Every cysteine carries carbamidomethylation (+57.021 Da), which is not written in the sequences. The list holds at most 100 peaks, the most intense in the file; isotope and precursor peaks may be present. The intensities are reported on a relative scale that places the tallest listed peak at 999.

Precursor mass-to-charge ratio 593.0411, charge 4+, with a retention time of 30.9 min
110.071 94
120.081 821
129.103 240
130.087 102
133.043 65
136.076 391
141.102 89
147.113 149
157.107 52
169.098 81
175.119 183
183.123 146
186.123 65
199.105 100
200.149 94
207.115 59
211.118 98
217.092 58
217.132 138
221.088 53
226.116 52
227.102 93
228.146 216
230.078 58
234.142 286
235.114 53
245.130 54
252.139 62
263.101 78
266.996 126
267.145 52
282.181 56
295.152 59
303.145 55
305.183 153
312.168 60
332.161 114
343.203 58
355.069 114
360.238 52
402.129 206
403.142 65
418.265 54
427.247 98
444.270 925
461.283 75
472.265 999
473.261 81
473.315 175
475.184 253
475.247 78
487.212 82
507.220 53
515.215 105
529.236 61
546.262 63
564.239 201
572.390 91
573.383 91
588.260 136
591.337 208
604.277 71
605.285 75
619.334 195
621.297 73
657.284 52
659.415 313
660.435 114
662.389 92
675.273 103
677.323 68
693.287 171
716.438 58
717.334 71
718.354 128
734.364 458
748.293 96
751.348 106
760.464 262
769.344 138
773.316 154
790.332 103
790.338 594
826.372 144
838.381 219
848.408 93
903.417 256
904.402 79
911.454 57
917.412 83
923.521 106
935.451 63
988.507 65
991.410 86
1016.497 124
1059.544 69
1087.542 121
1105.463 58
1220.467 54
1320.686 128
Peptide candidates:
- RAPFFDNSNPEYREDIIASK: 99%
Mods: none; Molecular formula: C105H157N29O34; Explained intensity: 46%; Backbone bonds with an ion: 11 of 19; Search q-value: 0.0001; From protein: Sperm equatorial segment protein 1 (SPESP1, G1TZA8); Observed mass: 2368.135 Da; Stretches of unproven order: R1-A2, P3-F4, P10-I16
Identified fragments: b4 472.265 | a4 444.270 | F immonium 120.081 | internal PEYRED 790.338 | b6 734.364 | Y immonium 136.076 | y2 234.142 | y1-H2O 129.103 | b2 228.146 | a5 591.337 | internal YRED 564.239 | b5 619.334 | y3 305.183 | y1 147.113 | y11 1320.686 | y1-NH3 130.087 | b2-NH3 211.118 | a2 200.149 | b7 848.408 | b8-H2O 917.412 | b6-NH3 717.334 | b8 935.451 | y4 418.265

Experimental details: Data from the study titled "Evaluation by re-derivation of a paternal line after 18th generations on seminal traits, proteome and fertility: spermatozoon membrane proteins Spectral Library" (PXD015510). The sample analysed here came from Oryctolagus cuniculus cuniculus. Recorded for this sample: strain: paternal line R; material: spermatozoa. Proteins were digested with trypsin. Data acquired on TripleTOF 5600.